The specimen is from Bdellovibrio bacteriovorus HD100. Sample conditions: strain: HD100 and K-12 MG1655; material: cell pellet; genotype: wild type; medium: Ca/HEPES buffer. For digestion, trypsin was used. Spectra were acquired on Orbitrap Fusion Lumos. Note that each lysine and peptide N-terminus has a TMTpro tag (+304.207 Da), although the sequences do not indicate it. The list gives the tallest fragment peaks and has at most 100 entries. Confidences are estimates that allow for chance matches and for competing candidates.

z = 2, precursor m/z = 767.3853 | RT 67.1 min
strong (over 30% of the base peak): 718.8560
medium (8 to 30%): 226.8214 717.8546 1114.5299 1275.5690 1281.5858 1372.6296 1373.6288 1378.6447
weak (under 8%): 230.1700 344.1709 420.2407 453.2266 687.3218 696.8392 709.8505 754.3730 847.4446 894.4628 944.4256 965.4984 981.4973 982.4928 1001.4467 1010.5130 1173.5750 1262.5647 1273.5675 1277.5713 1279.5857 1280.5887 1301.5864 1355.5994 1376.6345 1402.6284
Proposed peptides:
1. DLGAGEYYWR [very likely, 90%]
Theoretical neutral mass: 1532.7584 Da | Mass error: -1.6 ppm | Backbone bonds with an ion: 6 of 9 | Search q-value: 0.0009 | Protein: FecR protein domain-containing protein (Bd3392, Q6MHZ2) | Protein's organism: Bdellovibrio bacteriovorus
Assigned peaks:
687.32  y(4)
944.43  y(7)
1001.45  y(8)
1114.53  y(9)
420.24  b(1)
847.44  b(6)
1010.51  b(7)
1173.58  b(8)
344.17  y(2)-NH3